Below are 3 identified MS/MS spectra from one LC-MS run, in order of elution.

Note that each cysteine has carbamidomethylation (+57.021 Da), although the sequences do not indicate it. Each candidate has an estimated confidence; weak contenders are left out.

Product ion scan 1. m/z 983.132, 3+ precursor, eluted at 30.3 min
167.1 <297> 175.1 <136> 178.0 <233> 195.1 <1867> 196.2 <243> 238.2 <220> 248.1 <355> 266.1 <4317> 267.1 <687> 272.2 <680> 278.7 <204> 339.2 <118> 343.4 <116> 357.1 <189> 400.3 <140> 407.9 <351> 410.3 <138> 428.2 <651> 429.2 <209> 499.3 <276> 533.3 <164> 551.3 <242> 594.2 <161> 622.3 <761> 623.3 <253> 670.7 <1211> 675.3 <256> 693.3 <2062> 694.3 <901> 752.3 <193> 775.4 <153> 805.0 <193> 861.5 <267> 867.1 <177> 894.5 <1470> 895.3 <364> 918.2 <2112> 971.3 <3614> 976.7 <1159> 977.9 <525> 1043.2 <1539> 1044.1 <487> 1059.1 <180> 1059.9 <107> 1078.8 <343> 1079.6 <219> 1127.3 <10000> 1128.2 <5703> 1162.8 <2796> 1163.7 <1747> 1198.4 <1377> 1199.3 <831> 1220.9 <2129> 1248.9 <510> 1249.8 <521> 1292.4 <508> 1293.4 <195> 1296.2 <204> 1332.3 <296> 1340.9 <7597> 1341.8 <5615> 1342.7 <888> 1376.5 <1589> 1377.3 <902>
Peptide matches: {"GHAPSTAAPAPSPAPMSSSVQSDEERQPR at M+2": "95%"}
PTMs: none; Intensity explained: 57%; Precursor neutral mass: 2946.374 Da (M+2 peak)
Marked peaks:
m/z 1127.3: y21^2
m/z 1340.9: y26^2
m/z 266.1: b3
m/z 1162.8: y22^2
m/z 918.2: y27^3
m/z 693.3: b8
m/z 195.1: b2
m/z 1376.5: y27^2
m/z 1043.2: y19^2
m/z 1198.4: y23^2
m/z 976.7: precursor-H2O^3
m/z 694.3: b8 13C
m/z 622.3: b7
m/z 272.2: y2
m/z 1248.9: y24^2
m/z 248.1: b3-H2O
m/z 407.9: y6^2
m/z 1078.8: y20^2
m/z 167.1: a2
m/z 861.5: b10
m/z 675.3: b8-H2O
m/z 623.3: b7 13C
m/z 551.3: b6
m/z 238.2: a3
m/z 278.7: y4^2
m/z 400.3: y3
m/z 175.1: y1

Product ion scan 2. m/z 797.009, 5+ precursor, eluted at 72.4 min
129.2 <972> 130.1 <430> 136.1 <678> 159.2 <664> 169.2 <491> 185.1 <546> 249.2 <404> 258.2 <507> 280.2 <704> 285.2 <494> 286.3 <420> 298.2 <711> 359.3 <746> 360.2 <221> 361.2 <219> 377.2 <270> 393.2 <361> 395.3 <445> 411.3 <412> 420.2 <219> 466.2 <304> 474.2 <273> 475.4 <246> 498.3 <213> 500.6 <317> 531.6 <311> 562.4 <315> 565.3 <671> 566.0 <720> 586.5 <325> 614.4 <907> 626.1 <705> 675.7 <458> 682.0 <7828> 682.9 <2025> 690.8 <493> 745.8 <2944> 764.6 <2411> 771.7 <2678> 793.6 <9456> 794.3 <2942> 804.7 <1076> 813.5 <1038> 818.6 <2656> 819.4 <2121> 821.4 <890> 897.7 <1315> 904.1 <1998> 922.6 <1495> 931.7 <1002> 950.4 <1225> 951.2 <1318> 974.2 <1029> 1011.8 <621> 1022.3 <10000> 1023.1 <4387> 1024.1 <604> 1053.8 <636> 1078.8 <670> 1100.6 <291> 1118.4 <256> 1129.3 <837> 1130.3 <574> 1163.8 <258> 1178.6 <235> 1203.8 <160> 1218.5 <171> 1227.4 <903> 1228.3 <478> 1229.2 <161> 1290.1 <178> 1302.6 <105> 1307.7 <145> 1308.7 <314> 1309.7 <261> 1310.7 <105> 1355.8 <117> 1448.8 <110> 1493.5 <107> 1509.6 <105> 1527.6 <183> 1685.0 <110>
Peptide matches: {"EQHANGALKEGDGGYPVTIPGPHLPVSEERWALDALR at M+1": "98%"}
PTMs: none; Intensity explained: 54%; Precursor neutral mass: 3980.009 Da (M+1 peak)
Marked peaks:
m/z 1022.3: y18^2
m/z 793.6: precursor-H2O^5
m/z 682.0: y18^3
m/z 771.7: y13^2
m/z 818.6: y22^3
m/z 764.6: b15^2
m/z 904.1: b18-H2O^2
m/z 951.2: b28^3
m/z 1227.4: y22^2
m/z 821.4: b8
m/z 1129.3: y20^2
m/z 359.3: y3
m/z 136.1: imm Y
m/z 565.3: y9^2
m/z 159.2: imm W
m/z 258.2: b2
m/z 395.3: b3
m/z 411.3: b8^2
m/z 562.4: b5-H2O
m/z 1308.7: y23^2
m/z 466.2: b4
m/z 474.2: y4
m/z 377.2: b3-H2O
m/z 1178.6: y21^2
m/z 360.2: y3 13C
m/z 1307.7: b13

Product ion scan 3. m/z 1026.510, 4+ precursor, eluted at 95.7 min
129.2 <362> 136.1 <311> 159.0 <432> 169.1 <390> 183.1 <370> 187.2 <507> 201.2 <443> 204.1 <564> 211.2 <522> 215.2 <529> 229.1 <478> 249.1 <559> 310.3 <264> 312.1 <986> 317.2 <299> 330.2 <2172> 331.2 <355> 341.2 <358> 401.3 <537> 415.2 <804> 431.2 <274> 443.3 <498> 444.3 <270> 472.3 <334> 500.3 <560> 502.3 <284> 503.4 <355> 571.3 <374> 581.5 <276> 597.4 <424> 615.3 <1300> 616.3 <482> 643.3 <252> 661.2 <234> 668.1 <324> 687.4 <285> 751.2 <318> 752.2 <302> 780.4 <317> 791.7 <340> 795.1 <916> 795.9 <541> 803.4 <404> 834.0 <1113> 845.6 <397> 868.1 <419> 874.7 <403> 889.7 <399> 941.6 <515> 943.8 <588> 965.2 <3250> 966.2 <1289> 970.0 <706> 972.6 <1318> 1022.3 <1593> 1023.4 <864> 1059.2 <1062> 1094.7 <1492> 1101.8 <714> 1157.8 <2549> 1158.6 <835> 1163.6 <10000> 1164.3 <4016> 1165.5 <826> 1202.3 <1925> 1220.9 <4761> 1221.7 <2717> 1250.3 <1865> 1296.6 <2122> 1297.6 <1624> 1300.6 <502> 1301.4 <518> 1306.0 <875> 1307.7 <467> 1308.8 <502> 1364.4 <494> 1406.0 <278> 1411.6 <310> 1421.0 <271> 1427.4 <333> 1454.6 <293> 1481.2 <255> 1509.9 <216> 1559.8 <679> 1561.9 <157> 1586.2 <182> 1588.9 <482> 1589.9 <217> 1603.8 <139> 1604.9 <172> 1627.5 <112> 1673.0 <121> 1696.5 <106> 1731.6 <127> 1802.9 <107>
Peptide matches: {"LTDLGDPSEPVHLQTPTLGSDPAATPDLSHNQFFWLGK at M+1": "95%", "LTDLGDPSEPVHLQ(deam)TPTLGSDPAATPDLSHNQFFWLGK": "5%"}
PTMs: none; Intensity explained: 49%; Precursor neutral mass: 4102.011 Da (M+1 peak)
Marked peaks, assuming the first:
m/z 1163.6: y32^3
m/z 1220.9: y34^3
m/z 965.2: y17^2
m/z 330.2: b3
m/z 1296.6: y36^3
m/z 1250.3: y23^2
m/z 1094.7: y20^2
m/z 615.3: b6
m/z 834.0: y23^3
m/z 1059.2: y29^3
m/z 312.1: b3-H2O
m/z 795.1: y13^2
m/z 1306.0: b26^2
m/z 415.2: a4
m/z 204.1: y2
m/z 500.3: b5
m/z 215.2: b2
m/z 443.3: b4
m/z 1588.9: y13
m/z 616.3: b6 13C
m/z 159.0: imm W
m/z 597.4: b6-H2O
m/z 845.6: y14^2
m/z 503.4: y4
m/z 780.4: y6-NH3
m/z 317.2: y3
m/z 1589.9: y13 13C
m/z 1604.9: b15 13C
m/z 1603.8: b15

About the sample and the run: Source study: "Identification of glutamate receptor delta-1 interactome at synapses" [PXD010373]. Origin (species): Mus musculus. Sample conditions: strain: Swiss; material: brain synaptic membrane fraction; time: postnatal day 15; extract: immunoprecipitation, on-bead tryptic digest. The protease used was trypsin. Mass spectrometer: Orbitrap Fusion Lumos. Fragmentation method: HCD. Fragment masses are of low resolution, good to about 0.5 m/z.